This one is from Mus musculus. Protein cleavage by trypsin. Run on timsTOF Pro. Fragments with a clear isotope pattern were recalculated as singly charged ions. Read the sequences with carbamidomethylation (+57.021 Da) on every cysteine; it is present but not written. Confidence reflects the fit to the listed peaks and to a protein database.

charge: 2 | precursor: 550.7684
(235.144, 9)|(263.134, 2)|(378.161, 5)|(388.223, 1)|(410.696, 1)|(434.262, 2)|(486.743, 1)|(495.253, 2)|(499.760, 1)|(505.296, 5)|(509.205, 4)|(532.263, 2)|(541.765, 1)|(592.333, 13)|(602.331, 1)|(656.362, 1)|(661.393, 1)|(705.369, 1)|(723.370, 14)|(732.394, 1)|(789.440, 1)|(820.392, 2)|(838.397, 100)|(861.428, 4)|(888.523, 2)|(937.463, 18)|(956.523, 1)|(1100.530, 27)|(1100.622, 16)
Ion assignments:
y7: 838.397
precursor: 1100.530
y8: 937.463
y6: 723.370
y5: 592.333
a2: 235.144
y4: 505.296
b3: 378.161
b4: 509.205
b2: 263.134
y7-H2O: 820.392
y3: 434.262
precursor-H2O 2+: 541.765
y6-H2O: 705.369
y7-H2O 2+: 410.696
Proposed sequence: YVDMSAK(lac)SK
Match probability: 0.70
Alternatives: another sequence or form (confidence 0.30)
Observed mass: 1099.522 Da